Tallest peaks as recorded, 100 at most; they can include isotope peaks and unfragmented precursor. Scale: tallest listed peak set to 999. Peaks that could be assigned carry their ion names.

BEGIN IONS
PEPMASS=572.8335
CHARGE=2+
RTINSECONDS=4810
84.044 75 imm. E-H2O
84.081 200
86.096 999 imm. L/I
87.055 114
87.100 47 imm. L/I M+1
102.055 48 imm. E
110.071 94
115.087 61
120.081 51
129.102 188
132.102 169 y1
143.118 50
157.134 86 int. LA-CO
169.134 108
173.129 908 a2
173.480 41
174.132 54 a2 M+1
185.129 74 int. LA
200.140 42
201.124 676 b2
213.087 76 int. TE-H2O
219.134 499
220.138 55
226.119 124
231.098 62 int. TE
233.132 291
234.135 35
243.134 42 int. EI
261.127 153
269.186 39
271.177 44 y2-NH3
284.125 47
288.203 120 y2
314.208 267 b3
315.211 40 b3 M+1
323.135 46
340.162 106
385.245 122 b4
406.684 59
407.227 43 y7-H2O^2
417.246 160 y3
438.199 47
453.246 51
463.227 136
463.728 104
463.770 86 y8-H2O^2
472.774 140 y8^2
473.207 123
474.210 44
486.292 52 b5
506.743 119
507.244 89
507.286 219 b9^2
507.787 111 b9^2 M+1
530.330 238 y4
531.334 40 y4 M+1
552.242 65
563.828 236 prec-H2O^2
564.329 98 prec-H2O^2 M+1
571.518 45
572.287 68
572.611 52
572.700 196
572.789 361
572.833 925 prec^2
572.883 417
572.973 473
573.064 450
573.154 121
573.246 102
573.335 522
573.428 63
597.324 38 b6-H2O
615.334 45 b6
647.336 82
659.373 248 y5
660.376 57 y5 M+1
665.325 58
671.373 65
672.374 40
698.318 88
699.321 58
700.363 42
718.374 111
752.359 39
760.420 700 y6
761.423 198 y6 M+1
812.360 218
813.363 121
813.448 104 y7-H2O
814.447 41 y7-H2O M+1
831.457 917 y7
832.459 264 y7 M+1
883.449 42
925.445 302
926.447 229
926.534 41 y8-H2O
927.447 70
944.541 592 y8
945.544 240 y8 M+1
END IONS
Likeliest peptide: SLLATEIERL
ID confidence: very strong
PTMs: none; Matched intensity: 56%; Cleavages seen: 8 of 9; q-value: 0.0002; From protein: Phosphatidylinositol 4-kinase alpha (PI4KA, P42356); Protein positions: 1494-1503; Protein's organism: Homo sapiens; Observed mass: 1143.652 Da; Residues whose order the peaks leave open: S1-L2

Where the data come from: Sample: Homo sapiens. Sample conditions: run type: fraction series; strain: SK-N-MC expressing HLA-A*02:01; material: cells; health: Ewing sarcoma; treatment: interferon gamma; dose: 100 IU/mL; time: 24 h; extract: HLA class I peptides (bb7.2 immunoprecipitation); fraction: 3. Peptides analyzed as is, no protease digest. MS2 spectra: HCD, acquired on Orbitrap Fusion.